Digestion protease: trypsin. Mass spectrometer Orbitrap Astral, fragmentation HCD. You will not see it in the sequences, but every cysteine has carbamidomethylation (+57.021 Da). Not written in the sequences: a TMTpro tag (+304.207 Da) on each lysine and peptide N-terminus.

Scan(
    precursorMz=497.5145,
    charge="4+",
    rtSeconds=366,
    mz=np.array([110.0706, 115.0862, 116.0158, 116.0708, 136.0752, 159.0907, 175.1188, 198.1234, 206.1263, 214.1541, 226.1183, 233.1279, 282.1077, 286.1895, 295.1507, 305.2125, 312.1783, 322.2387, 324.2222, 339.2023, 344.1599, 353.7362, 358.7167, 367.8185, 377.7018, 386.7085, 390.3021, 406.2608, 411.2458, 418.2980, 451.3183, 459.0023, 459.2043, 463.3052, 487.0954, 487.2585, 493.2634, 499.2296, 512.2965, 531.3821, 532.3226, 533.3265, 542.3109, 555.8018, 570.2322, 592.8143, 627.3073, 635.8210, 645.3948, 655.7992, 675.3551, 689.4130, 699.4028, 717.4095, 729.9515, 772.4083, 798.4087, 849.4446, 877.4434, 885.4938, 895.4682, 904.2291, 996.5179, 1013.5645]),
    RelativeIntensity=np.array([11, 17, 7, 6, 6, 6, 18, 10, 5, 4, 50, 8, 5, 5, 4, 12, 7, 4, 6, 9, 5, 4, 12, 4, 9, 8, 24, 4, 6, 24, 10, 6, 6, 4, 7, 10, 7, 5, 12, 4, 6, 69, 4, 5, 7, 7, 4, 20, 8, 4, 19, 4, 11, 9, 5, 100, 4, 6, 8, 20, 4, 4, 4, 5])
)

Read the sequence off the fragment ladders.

With a charge of 4+, the precursor at m/z 497.5145 amounts to 1986.029 Da as a neutral molecule.

The y series goes from the C-terminus, and its starting value is water plus a proton (19.018):
y1 175.1188: +156.1010 = R
y2 312.1783: +137.0595 = H
y3 411.2458: +99.0675 = V
y4 512.2965: +101.0507 = T
y5 675.3551: +163.0586 = Y
y6 772.4083: +97.0532 = P
y7 885.4938: +113.0855 = L/I
Delta mass, final y ion to intact peptide (MH+): 1101.54 = unidentified residues

Beginning at a proton (1.007), read the b ions from the N-terminus:
b1 418.2980: +417.2907 = L/I with the terminal +304.21
b2 533.3265: +115.0285 = D
b4 717.4095: +184.0830 = tentatively P + S, order unknown
b5 877.4434: +160.0339 = C(+57.02)

The complement of y 885.4938 lies 225.11 from b 877.4434: tentatively P + Q, order unknown

Putting the steps together: LD(184.0830 Da)C(225.11 Da)LPYTVHR. This is not a full sequence. Any L could be I.

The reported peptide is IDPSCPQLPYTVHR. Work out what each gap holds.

The gap of 184.0830 is PS, calculated 184.085.
The gap of 225.11 is PQ, calculated 225.111.
Its calculated mass is 1986.032 Da, and the precursor gives 1986.029.

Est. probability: 99%
Fragment annotation:
110.0706  imm. H
136.0752  imm. Y
175.1188  y1
198.1234  internal-PQ-CO
206.1263  y3^2+
226.1183  internal-PQ
295.1507  y2-NH3
305.2125  tag ion
312.1783  y2
339.2023  internal-PQL
377.7018  y6-H2O^2+
386.7085  y6^2+
390.3021  a1
411.2458  y3
418.2980  b1
493.2634  precursor-NH3^4+
499.2296  internal-CPQL
512.2965  y4
533.3265  b2
555.8018  y9^2+
570.2322  internal-PSCPQ
627.3073  y10-NH3^2+
635.8210  y10^2+
675.3551  y5
689.4130  a4
699.4028  b4-H2O
717.4095  b4
772.4083  y6
849.4446  a5
877.4434  b5
885.4938  y7
996.5179  y8-NH3